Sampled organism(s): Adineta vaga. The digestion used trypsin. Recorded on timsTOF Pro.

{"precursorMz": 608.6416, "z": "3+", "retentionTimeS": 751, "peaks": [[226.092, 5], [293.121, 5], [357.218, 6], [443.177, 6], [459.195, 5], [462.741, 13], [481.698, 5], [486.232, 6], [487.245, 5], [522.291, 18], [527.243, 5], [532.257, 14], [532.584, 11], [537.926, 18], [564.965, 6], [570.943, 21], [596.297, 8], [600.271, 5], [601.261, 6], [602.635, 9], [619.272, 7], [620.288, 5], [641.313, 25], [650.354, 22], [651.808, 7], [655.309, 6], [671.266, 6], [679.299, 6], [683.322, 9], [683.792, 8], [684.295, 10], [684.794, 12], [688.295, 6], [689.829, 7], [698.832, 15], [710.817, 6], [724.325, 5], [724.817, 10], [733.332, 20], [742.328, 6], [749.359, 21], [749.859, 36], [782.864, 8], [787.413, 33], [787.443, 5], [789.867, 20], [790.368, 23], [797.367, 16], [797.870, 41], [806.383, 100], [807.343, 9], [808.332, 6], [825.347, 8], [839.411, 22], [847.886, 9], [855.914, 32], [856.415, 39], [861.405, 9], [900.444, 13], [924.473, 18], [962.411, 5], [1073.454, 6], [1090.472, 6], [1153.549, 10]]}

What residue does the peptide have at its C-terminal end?
K = lysine.

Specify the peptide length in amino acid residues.
15 residues in total.

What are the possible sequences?
#1 LVNTDKNDHHQFEVK - very strong, 99%

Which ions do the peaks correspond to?
y3-H2O: 357.218
y7++: 462.741
y4: 522.291
y13+++: 537.926
y14+++: 570.943
p-H2O+++: 602.635
y10++: 641.313
y5: 650.354
b11++: 651.808
y11-H2O++: 689.829
y11++: 698.832
y12++: 749.359
y12++ 13C: 749.859
y6: 787.413
b13++: 789.867
b13++ 13C: 790.368
y13-H2O++: 797.367
y13-NH3++: 797.870
y13++: 806.383
b14++: 839.411
y14++: 855.914
y14++ 13C: 856.415
b8: 900.444
y7: 924.473
y9: 1153.549